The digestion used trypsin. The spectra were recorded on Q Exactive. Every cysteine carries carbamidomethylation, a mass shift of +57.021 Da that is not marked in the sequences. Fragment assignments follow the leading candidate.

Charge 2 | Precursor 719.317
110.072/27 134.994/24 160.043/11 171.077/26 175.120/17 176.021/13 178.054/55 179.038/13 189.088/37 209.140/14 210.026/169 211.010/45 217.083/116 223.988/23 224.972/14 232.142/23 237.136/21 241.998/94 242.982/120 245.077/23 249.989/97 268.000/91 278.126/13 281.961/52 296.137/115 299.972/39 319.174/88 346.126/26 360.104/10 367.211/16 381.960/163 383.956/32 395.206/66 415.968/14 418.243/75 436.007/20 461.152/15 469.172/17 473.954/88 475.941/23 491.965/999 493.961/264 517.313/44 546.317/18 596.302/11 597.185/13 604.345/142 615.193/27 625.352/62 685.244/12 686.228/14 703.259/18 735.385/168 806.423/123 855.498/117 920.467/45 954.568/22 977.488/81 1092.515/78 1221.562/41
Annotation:
- 175.120: y1
- 232.142: y2
- 319.174: y3
- 418.243: y4
- 517.313: y5
- 604.345: y6
- 735.385: y7
- 806.423: y8
- 920.467: y9
- 977.488: y10
- 1092.515: y11
- 1221.562: y12
- 217.083: b2
- 346.126: b3
- 461.152: b4
- 703.259: b7
- 395.206: y8-17^2
- 615.193: b6-17
- 685.244: b7-18
- 686.228: b7-17
- 189.088: a2
- 360.104: DED internal
Sequence: TDEDGNAMSVVSGR
Assignment confidence: confident, 99%
Runners-up: -
Mods: none; Monoisotopic mass: 1436.6202 Da; Matched intensity: 30%